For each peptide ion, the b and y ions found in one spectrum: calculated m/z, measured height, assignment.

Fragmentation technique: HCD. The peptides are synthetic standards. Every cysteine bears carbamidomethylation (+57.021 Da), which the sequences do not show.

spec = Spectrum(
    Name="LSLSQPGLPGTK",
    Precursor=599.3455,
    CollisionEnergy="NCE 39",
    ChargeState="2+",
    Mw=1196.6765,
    mz=np.array([147.113,201.123,248.160,305.182,335.200,401.239,402.235,515.319,572.340,669.393,884.484,997.568,1084.600]),
    I=np.array([4,24,5,8,2,3,100,5,6,62,7,1,2]),
    assignment=["y1","b2","y2","y3","y7 2+","b4","y4","y5","y6","y7","y9","y10","y11"]
)

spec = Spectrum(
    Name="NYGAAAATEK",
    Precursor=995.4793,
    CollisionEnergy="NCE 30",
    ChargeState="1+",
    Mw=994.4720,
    mz=np.array([147.113,276.155,278.114,335.135,377.203,406.172,448.240,477.209,519.277,548.246,590.314,619.283,661.352,718.373,720.331,849.374,881.436]),
    I=np.array([13,13,32,38,58,40,100,37,88,39,58,27,24,61,12,9,24]),
    assignment=["y1","y2","b2","b3","y3","b4","y4","b5","y5","b6","y6","b7","y7","y8","b8","b9","y9"]
)

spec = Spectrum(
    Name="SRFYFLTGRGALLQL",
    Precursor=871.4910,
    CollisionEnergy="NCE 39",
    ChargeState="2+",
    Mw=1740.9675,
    mz=np.array([132.102,244.140,260.160,391.209,554.272,564.801,628.830,685.372,701.341,741.914,805.944,814.425,827.510,915.472,928.557,972.494,1041.641,1188.710,1351.773,1498.842]),
    I=np.array([46,100,46,14,36,32,29,25,50,25,25,82,29,32,82,29,50,89,64,64]),
    assignment=["y1","b2","y2","b3","b4","b9 2+","b11 2+","b12 2+","b5","b13 2+","b14 2+","b6","y8","b7","y9","b8","y10","y11","y12","y13"]
)

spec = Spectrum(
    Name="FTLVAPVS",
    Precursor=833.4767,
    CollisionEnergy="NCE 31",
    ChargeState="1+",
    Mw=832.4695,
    mz=np.array([205.118,249.123,302.171,362.207,373.208,461.276,532.313,629.366]),
    I=np.array([9,24,100,34,36,23,7,3]),
    assignment=["y2","b2","y3","b3","y4","b4","b5","b6"]
)

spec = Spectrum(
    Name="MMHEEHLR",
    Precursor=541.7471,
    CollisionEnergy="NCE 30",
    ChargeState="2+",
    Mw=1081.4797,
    mz=np.array([175.119,263.088,288.203,400.147,410.707,425.262,476.227,529.190,554.305,658.232,683.347,795.291,820.406,908.375,951.447]),
    I=np.array([10,2,3,12,100,8,22,4,16,1,32,1,30,3,6]),
    assignment=["y1","b2","y2","b3","y6 2+","y3","y7 2+","b4","y4","b5","y5","b6","y6","b7","y7"]
)

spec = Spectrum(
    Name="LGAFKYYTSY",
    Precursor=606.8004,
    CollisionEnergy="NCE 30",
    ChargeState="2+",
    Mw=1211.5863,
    mz=np.array([171.113,182.081,242.150,269.113,370.161,389.218,517.313,533.224,680.377,696.288,824.383,843.440,944.488,971.451,1031.520,1042.488,1099.510]),
    I=np.array([58,100,30,85,6,8,5,2,15,2,18,22,23,14,18,12,24]),
    assignment=["b2","y1","b3","y2","y3","b4","b5","y4","b6","y5","y6","b7","b8","y7","b9","y8","y9"]
)

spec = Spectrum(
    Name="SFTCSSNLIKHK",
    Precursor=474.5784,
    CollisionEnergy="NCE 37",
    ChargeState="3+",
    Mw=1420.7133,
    mz=np.array([147.113,235.108,263.179,284.172,336.155,376.742,412.267,420.259,463.775,525.351,543.790,594.314,638.435,752.478,839.510,926.542,1086.572]),
    I=np.array([30,46,2,100,6,2,53,5,14,34,25,14,15,14,22,42,4]),
    assignment=["y1","b2","y4 2+","y2","b3","y6 2+","y3","y7 2+","y8 2+","y4","y9 2+","y10 2+","y5","y6","y7","y8","y9"]
)

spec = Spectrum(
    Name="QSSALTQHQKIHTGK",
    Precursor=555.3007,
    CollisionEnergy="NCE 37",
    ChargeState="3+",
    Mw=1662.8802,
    mz=np.array([147.113,204.134,216.098,305.182,442.241,474.772,538.802,555.325,589.325,645.867,681.386,683.420,724.902,759.395,768.418,811.478,853.416,948.537,1076.596,1177.644]),
    I=np.array([28,46,17,100,75,63,11,33,99,67,29,43,28,11,19,39,3,43,11,10]),
    assignment=["y1","y2","b2","y3","y4","y8 2+","y9 2+","y5","y10 2+","y11 2+","y12 2+","y6","y13 2+","b14 2+","y14 2+","y7","b8","y8","y9","y10"]
)

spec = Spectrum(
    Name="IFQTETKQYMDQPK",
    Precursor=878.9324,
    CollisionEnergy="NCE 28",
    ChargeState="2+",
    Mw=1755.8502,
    mz=np.array([244.166,261.160,372.224,389.218,618.292,619.309,748.856,781.355,822.390,1037.508,1138.556,1139.573,1267.599,1368.646,1513.699]),
    I=np.array([100,20,17,23,11,14,66,18,74,22,57,17,16,47,16]),
    assignment=["y2","b2","y3","b3","y5","b5","y12 2+","y6","y13 2+","y8","y9","b9","y10","y11","b12"]
)

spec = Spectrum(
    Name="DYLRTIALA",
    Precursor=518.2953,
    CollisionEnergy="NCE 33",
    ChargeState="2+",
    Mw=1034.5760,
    mz=np.array([203.139,279.098,325.169,381.711,417.229,548.283,644.409,649.330,757.493,762.414,833.452,946.536]),
    I=np.array([16,5,1,2,3,5,6,11,13,23,100,12]),
    assignment=["y2","b2","b5 2+","b6 2+","b7 2+","b4","y6","b5","y7","b6","b7","b8"]
)

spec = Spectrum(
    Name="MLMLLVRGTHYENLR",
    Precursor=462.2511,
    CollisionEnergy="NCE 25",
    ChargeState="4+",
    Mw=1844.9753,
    mz=np.array([245.132,347.680,402.246,416.209,453.249,490.944,531.289,534.624,572.319,622.828,679.370,694.352,735.912,801.433]),
    I=np.array([14,2,2,1,3,14,4,100,58,5,22,5,27,5]),
    assignment=["b2","y5 2+","y3","y6 2+","y11 3+","y12 3+","y4","y13 3+","y14 3+","y10 2+","y11 2+","y5","y12 2+","y13 2+"]
)

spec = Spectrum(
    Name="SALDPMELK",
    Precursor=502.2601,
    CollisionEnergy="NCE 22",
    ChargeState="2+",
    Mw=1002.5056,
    mz=np.array([147.113,159.076,260.197,272.160,309.170,387.187,389.239,423.225,458.744,617.333,732.360,744.323,845.444,857.407,916.481]),
    I=np.array([3,61,6,21,14,25,2,27,4,94,72,4,100,2,3]),
    assignment=["y1","b2","y2","b3","y5 2+","b4","y3","y7 2+","y8 2+","y5","y6","b7","y7","b8","y8"]
)

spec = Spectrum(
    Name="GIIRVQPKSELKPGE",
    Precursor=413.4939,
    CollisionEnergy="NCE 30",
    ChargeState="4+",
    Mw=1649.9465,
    mz=np.array([148.060,171.113,205.082,302.135,430.230,444.245,456.593,492.772,494.288,531.982,543.314,672.356,759.388]),
    I=np.array([2,8,1,23,4,1,6,7,100,1,5,2,11]),
    assignment=["y1","b2","y2","y3","y4","y8 2+","y12 3+","y9 2+","y13 3+","y14 3+","y5","y6","y7"]
)

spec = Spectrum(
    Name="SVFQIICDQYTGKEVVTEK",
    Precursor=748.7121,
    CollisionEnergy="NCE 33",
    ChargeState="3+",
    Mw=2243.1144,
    mz=np.array([147.113,187.108,334.176,377.203,462.235,476.271,495.777,575.340,577.309,641.338,698.851,704.383,778.867,832.477,835.398,889.499,891.951,955.980,984.990,990.547,1029.514,1153.610,1281.668,1396.695,1556.726,1669.789]),
    I=np.array([24,62,21,58,18,25,5,20,4,15,23,16,100,6,90,28,82,11,7,40,15,26,11,16,14,5]),
    assignment=["y1","b2","b3","y3","b4","y4","y9 2+","y5","y10 2+","y11 2+","y12 2+","y6","y13 2+","y7","b14 2+","y8","y15 2+","y16 2+","b17 2+","y9","y17 2+","y10","y11","y12","y13","b14"]
)